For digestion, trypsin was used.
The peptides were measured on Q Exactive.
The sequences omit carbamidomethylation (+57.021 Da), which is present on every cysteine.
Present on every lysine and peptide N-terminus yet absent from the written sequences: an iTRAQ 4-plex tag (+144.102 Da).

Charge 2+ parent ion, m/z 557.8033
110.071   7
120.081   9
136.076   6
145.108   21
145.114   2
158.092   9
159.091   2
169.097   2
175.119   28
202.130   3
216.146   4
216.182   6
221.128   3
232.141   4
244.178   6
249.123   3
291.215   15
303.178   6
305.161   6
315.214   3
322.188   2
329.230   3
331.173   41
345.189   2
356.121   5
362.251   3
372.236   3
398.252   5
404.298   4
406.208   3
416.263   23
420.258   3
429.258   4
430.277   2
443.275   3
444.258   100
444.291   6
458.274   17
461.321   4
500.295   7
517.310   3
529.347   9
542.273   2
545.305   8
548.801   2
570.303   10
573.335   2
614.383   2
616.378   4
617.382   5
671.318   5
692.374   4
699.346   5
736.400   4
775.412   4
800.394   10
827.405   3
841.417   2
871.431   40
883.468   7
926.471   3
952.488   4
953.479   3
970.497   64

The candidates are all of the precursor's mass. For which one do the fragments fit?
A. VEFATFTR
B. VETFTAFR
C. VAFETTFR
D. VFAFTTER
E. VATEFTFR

The answer is E.

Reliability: near certain, 99%
Matched peaks: F immonium 120.08, tag ion 145.11, y1-NH3 158.09, y1 175.12, a1 216.18, b1 244.18, y2-NH3 305.16, b2 315.21, y2 322.19, b3-H2O 398.25, y3-NH3 406.21, b3 416.26, a4 517.31, b4 545.31, parent-H2O²⁺ 548.80, y4 570.30, b5 692.37, y5 699.35, b6-H2O 775.41, y6 800.39, y7 871.43